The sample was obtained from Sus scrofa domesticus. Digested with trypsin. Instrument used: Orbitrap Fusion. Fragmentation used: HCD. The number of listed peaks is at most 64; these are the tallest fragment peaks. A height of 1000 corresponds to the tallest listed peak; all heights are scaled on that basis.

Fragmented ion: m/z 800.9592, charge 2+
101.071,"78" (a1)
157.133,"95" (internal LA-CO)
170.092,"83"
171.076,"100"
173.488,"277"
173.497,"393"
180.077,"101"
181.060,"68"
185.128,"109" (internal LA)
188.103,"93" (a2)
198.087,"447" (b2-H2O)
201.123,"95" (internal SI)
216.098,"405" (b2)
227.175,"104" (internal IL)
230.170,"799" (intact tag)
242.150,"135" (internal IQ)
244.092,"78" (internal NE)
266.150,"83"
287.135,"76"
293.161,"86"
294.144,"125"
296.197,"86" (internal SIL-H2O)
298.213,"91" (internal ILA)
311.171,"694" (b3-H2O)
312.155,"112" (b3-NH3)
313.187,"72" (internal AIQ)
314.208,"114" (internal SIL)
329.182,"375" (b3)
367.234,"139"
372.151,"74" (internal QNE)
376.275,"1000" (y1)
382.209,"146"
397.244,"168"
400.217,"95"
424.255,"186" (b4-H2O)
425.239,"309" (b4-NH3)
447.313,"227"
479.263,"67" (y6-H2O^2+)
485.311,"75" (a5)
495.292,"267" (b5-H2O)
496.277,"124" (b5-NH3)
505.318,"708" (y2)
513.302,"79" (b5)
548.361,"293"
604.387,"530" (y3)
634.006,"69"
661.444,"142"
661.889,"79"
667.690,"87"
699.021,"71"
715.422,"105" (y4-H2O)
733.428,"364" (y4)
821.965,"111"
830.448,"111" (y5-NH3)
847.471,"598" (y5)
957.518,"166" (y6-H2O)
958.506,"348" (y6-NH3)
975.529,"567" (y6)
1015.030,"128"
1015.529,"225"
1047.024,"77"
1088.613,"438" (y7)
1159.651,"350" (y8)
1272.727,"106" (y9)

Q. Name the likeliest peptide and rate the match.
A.
1. QSILAIQNEVEK(+229.16) 99%